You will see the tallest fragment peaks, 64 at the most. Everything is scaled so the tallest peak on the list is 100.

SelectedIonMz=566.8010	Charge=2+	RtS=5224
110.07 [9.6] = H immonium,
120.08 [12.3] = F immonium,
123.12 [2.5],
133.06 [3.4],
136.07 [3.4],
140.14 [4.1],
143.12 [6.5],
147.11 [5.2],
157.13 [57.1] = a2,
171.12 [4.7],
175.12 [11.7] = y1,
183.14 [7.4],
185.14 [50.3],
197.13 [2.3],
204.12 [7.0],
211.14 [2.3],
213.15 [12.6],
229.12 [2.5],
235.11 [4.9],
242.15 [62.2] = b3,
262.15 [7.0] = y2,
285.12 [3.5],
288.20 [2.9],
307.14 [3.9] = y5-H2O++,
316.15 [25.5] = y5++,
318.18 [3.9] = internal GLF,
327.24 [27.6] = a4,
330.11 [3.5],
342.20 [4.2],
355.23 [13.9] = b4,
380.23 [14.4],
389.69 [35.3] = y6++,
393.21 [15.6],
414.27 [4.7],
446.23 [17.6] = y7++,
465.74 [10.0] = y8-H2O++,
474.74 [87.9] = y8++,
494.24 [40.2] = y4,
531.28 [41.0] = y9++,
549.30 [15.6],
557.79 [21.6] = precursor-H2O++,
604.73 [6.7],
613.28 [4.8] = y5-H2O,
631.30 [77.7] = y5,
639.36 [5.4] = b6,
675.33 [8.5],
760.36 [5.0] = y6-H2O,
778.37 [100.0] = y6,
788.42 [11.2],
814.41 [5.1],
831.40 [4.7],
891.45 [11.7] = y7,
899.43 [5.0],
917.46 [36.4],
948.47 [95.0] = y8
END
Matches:
  ALGLFHTMSR - 99%
Modifications: none; Formula: C50H81N15O13S; Calculated monoisotopic mass: 1131.5859 Da; Mass error: +1.4 ppm; Cleavages seen: 8 of 9; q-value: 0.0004; Neutral mass: 1131.587 Da; Cleavage: one end was not made by the enzyme; Residues whose order the peaks leave open: T7-M8

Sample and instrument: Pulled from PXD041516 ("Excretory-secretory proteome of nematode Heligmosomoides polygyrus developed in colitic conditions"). The specimen is from Heligmosomoides polygyrus bakeri. The study compares the excretory-secretory proteins of Heligmosomoides polygyrus bakeri fourth-stage larvae, males and females, that developed in mice with dextran sulphate sodium-induced colitis or in untreated control mice. Larvae were collected six days after infection, cultured by sex, and their secreted proteins identified by LC-MS/MS. Sample conditions: material: excretory-secretory products; time: L4 stage (6 days post infection). Protease: trypsin. The peptides were measured on LTQ Orbitrap Elite.